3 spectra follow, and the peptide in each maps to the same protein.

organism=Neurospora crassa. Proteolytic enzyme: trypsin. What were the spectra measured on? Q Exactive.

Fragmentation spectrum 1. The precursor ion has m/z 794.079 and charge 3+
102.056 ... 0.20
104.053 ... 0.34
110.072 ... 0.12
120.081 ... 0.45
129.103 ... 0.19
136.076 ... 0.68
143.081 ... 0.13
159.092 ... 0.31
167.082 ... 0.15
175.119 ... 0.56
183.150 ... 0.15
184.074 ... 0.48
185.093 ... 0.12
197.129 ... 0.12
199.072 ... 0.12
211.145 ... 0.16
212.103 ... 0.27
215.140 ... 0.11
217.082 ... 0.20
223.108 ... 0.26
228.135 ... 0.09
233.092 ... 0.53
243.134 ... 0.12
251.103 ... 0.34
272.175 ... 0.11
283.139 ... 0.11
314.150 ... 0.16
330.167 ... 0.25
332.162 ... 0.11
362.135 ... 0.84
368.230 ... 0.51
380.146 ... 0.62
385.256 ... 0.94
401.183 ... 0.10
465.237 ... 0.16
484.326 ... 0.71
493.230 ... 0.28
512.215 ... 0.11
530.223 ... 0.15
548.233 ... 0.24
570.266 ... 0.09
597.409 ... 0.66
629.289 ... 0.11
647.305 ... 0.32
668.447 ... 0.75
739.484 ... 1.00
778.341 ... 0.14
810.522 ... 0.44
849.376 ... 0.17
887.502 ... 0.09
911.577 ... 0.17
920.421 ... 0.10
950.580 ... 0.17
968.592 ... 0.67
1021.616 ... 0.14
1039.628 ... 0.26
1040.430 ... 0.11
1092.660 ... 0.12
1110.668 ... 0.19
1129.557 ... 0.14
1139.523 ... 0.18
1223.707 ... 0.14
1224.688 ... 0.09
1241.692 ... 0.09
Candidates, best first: {"YSELPSFSEVMAAGTAAALVPIR": "high"}
Fragment ions:
* 175.119 = y1 +R
* 385.256 = y3 +PI
* 484.326 = y4 +V
* 597.409 = y5 +L
* 668.447 = y6 +A
* 739.484 = y7 +A
* 810.522 = y8 +A
* 911.577 = y9 +T
* 968.592 = y10 +G
* 1039.628 = y11 +A
* 1110.668 = y12 +A
* 251.103 = b2 +YS
* 380.146 = b3 +E
* 493.230 = b4 +L
* 1139.523 = b10
* 368.230 = y3-NH3
* 950.580 = y10-H2O
* 1021.616 = y11-H2O
* 1092.660 = y12-H2O
* 1224.688 = y13-NH3
* 233.092 = b2-H2O
* 362.135 = b3-H2O
* 223.108 = a2
* 465.237 = a4
* 143.081 = internal AA
* 167.082 = internal PS-H2O
* 183.150 = internal LP-CO
* 185.093 = internal PS
* 197.129 = internal VP
* 199.072 = internal SE-H2O
* 211.145 = internal LP
* 215.140 = internal EL-CO
* 217.082 = internal SE
* 243.134 = internal EL
* 314.150 = internal PSF-H2O
* 330.167 = internal SEL
* 332.162 = internal PSF
* 548.233 = internal PSFSE
* 647.305 = internal PSFSEV
* 102.056 = imm E
* 104.053 = imm M
* 120.081 = imm F
* 136.076 = imm Y

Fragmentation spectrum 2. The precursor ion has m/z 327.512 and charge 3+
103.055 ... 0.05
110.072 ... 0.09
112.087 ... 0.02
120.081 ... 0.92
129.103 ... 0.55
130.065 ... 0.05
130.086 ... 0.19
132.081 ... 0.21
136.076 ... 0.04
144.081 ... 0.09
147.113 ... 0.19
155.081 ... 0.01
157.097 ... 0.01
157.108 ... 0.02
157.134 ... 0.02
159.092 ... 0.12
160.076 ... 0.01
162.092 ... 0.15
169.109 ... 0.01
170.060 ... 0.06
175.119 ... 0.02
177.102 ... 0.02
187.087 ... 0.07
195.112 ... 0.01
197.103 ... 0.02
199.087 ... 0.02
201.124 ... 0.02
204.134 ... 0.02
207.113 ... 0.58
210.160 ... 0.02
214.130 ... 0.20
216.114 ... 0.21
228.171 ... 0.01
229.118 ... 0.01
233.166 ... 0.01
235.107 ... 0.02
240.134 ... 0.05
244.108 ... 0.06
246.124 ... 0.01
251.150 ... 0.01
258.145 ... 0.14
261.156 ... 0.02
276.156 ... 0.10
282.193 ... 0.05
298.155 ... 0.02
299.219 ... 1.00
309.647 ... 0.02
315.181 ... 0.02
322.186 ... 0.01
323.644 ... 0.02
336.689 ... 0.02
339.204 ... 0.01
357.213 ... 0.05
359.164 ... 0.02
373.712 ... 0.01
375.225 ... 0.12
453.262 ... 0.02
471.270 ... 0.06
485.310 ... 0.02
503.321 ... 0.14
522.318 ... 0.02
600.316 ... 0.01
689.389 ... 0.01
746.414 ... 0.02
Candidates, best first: {"SFGWKVEK": "high"}
Fragment ions:
* 147.113 = y1 +K
* 276.156 = y2 +E
* 375.225 = y3 +V
* 503.321 = y4 +K
* 689.389 = y5 +W
* 746.414 = y6 +G
* 373.712 = y6++
* 235.107 = b2 +SF
* 129.103 = y1-H2O
* 130.086 = y1-NH3
* 258.145 = y2-H2O
* 357.213 = y3-H2O
* 485.310 = y4-H2O
* 336.689 = y5-NH3++
* 207.113 = a2
* 201.124 = internal VE-CO
* 216.114 = internal GW-CO
* 228.171 = internal KV
* 229.118 = internal VE
* 244.108 = internal GW
* 315.181 = internal WK
* 471.270 = internal GWKV
* 120.081 = imm F
* 159.092 = imm W

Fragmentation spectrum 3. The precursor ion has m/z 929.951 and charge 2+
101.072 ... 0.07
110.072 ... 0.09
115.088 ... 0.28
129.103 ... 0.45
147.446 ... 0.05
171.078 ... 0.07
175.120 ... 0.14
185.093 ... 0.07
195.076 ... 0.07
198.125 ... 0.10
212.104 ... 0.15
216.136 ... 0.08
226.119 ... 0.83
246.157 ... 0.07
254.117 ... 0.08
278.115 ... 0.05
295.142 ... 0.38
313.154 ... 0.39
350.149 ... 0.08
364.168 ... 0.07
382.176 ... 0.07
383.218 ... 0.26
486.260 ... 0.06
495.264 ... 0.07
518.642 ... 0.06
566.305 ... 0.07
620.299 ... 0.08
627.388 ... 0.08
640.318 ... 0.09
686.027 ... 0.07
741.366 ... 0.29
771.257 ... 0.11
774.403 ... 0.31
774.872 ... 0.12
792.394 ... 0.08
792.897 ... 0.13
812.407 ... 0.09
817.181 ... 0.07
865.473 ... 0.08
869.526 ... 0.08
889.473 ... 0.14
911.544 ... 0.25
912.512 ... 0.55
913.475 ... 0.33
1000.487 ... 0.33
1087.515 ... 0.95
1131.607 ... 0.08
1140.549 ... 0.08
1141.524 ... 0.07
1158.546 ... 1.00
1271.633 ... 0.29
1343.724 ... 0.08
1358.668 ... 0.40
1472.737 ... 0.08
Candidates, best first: {"TSSPQSLASSTATQEHAR": "high"}
Fragment ions:
* 175.120 = y1 +R
* 246.157 = y2 +A
* 383.218 = y3 +H
* 640.318 = y5 +QE
* 741.366 = y6 +T
* 812.407 = y7 +A
* 1000.487 = y9 +ST
* 1087.515 = y10 +S
* 1158.546 = y11 +A
* 1271.633 = y12 +L
* 1358.668 = y13 +S
* 792.394 = y15++ +PQ
* 1140.549 = y11-H2O
* 1141.524 = y11-NH3
* 171.078 = b2-H2O
* 185.093 = internal SP
* 198.125 = internal PQ-CO
* 226.119 = internal PQ
* 295.142 = internal SPQ-H2O
* 313.154 = internal SPQ
* 101.072 = imm Q
* 110.072 = imm H
* 792.897 = y15++ M+1

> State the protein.
Branched-chain-amino-acid aminotransferase (NCU00792, Q7SFT9).

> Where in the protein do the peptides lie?
SFGWKVEK (272-279), YSELPSFSEVMAAGTAAALVPIR (284-306), TSSPQSLASSTATQEHAR (314-331).

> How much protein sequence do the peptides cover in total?
Residues covered: 49; residues in the protein: 413; coverage: 12%.